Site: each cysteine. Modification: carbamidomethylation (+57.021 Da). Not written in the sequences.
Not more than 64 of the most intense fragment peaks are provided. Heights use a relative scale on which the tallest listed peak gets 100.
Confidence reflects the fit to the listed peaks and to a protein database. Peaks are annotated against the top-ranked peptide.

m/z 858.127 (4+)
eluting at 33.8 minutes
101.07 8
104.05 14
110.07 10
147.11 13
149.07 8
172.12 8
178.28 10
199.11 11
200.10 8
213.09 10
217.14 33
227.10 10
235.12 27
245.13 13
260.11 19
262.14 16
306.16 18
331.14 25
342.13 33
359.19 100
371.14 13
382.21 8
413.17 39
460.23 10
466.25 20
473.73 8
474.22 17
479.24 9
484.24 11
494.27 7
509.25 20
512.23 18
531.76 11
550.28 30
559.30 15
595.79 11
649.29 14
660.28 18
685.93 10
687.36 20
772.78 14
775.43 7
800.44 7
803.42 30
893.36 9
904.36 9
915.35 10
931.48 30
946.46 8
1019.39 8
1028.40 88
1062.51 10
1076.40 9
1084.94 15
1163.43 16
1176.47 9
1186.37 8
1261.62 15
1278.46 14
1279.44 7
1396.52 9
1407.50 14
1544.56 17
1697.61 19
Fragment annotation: 147.11: y(1), 262.14: y(2), 359.19: y(3), 474.22: y(4), 660.28: y(6), 904.36: y(8), 1076.40: y(10), 1163.43: y(11), 1278.46: y(12), 1407.50: y(13), 1544.56: y(14), 772.78: y(14)++, 915.35: y(17)++, 1028.40: y(19)++, 685.93: y(19)+++, 1084.94: y(20)++, 245.13: b(2), 479.24: b(4), 550.28: b(5), 803.42: b(8), 931.48: b(9), 466.25: b(9)++, 1062.51: b(10), 531.76: b(10)++, 595.79: b(11)++, 1261.62: b(12), 217.14: a(2), 775.43: a(8), 199.11: int. PE-CO, 200.10: int. QA, 213.09: int. DP, 227.10: int. PE, 235.12: int. PH, 260.11: int. QM, 306.16: int. PHA, 331.14: int. MQA, 342.13: int. PED, 382.21: int. PGVQ, 413.17: int. PEDA, 460.23: int. PHAPG, 512.23: int. PEDAV, 559.30: int. PHAPGV, 649.29: int. PEDAVH, 101.07: imm. Q, 104.05: imm. M, 110.07: imm. H
Ranking:
1) MLPHAPGVQMQAIPEDAVHEDSGDEDGEDPDK 99%
Calculated mass: 3428.4773 Da; Bonds covered: 21 of 31; Protein match: Histone deacetylase 2 (HDAC2, Q92769); Protein positions: 373-404

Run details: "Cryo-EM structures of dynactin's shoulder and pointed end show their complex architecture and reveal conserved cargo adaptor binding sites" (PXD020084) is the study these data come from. Organism(s): Homo sapiens. Conditions of this sample: run type: fraction series; material: purified dynactin complex from brain; treatment: BS3 crosslinking; dose: 1.5 mM BS3; time: 2 hours crosslinking at 4 °C; extract: peptide size exclusion crosslink enrichment; fraction: SEC fraction 9. Peptides were generated by digestion with trypsin. Analysis was carried out on Orbitrap Fusion Lumos.